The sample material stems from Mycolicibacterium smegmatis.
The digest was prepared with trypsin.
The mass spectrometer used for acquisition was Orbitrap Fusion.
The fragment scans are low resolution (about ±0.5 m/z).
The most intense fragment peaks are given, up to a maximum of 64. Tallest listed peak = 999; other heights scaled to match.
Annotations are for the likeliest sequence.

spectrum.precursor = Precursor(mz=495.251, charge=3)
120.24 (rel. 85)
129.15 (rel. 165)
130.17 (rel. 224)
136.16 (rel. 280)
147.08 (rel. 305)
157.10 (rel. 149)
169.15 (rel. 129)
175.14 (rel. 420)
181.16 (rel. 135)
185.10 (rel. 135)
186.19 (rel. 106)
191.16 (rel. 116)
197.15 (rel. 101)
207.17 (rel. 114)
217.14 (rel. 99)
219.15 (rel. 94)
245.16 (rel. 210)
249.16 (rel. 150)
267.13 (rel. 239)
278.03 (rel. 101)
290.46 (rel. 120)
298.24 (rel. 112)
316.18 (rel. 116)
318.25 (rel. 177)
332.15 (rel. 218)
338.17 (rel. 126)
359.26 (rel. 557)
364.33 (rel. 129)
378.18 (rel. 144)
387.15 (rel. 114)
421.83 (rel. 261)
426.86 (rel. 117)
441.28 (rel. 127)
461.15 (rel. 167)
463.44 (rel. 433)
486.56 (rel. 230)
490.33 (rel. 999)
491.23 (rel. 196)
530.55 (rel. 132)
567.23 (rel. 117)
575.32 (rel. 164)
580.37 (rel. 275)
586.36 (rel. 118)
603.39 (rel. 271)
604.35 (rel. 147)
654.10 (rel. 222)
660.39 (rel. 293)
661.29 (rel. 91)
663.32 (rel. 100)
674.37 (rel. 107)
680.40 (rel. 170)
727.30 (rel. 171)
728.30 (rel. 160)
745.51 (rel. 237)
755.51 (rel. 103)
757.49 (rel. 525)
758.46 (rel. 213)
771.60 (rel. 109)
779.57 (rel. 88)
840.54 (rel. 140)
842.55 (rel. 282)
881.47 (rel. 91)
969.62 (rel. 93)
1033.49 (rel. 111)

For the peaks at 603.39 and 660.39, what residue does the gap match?
The match is glycine (G): gap 57.00, residue mass 57.02.

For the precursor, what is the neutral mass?
1482.731 Da; that is (m/z − 1.00728) times 3.

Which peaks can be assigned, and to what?
175.14: y1 +R
359.26: y3 +AL
490.33: y4 +M
603.39: y5 +L
660.39: y6 +G
757.49: y7 +P
1033.49: y9 +EM[Oxidation]
185.10: b2 +LA
580.37: b5 +EHE
727.30: b6 +M[Oxidation]
364.33: b6++
881.47: b8 +PG
441.28: b8++
157.10: y1-H2O or a2
491.23: y4 M+1
661.29: y6 M+1
758.46: y7 M+1

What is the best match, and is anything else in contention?
LAEHEM[Oxidation]PGLMALR - 0.99

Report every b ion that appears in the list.
b2, b5, b6 and b8.

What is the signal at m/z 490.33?
That peak, m/z 490.33, is y4: the last 4 residues (MALR), charge 1+.